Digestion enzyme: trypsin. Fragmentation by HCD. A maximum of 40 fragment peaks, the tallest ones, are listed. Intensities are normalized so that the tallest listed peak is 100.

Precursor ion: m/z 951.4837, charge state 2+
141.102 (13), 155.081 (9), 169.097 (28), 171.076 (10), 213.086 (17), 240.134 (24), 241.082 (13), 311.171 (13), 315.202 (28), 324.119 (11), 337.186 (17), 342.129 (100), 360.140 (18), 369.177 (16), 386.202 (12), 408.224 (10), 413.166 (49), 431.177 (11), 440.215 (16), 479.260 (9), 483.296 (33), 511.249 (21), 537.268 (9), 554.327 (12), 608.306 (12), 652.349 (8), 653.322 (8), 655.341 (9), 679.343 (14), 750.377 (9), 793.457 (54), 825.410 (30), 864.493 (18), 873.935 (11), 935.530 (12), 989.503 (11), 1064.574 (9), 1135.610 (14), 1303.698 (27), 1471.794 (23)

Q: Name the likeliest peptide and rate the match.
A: (ac)-SETAPAPAAEAAPAAAPAPAK
Confidence: 99%

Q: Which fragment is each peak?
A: int. AP-CO 141.102, int. AP 169.097, int. APA 240.134, b2-H2O 241.082, int. APAA 311.171, y3 315.202, int. APAP 337.186, b3-H2O 342.129, b3 360.140, int. PAAE 369.177, int. PAPAA 408.224, b4-H2O 413.166, b4 431.177, int. PAAEA 440.215, int. PAAAPA 479.260, y5 483.296, int. PAAEAA 511.249, int. PAPAAE 537.268, y6 554.327, y15^2 652.349, y9 793.457, y10 864.493, y11 935.530, y12 1064.574, y13 1135.610, y15 1303.698, y17 1471.794